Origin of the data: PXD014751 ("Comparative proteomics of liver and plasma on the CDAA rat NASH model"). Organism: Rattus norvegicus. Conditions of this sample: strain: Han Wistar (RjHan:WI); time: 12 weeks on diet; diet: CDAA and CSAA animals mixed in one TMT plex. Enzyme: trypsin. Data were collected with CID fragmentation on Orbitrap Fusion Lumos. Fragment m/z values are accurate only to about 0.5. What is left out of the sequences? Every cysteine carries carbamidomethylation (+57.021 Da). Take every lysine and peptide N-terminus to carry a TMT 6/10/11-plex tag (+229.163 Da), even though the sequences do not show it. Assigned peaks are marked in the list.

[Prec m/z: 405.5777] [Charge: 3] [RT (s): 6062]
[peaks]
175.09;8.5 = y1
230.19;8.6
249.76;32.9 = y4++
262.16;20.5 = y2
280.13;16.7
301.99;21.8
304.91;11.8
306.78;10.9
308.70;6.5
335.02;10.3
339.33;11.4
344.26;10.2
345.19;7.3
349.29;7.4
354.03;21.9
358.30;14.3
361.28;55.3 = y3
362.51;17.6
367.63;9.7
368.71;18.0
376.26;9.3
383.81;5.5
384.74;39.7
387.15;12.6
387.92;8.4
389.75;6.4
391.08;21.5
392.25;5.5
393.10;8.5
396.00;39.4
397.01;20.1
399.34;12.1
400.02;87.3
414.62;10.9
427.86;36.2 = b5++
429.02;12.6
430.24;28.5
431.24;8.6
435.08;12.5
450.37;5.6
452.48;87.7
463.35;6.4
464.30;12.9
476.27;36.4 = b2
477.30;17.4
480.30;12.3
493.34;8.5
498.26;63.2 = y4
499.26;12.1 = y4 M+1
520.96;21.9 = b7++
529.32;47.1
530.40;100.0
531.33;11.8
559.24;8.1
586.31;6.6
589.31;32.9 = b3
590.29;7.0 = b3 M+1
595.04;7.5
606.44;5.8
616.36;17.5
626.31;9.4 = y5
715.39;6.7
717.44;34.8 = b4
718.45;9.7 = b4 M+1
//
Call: VFLQHVSR (prob. 99%)
PTMs: only the fixed ones
Molecular formula: C53[13C]4H92N15[15N]O13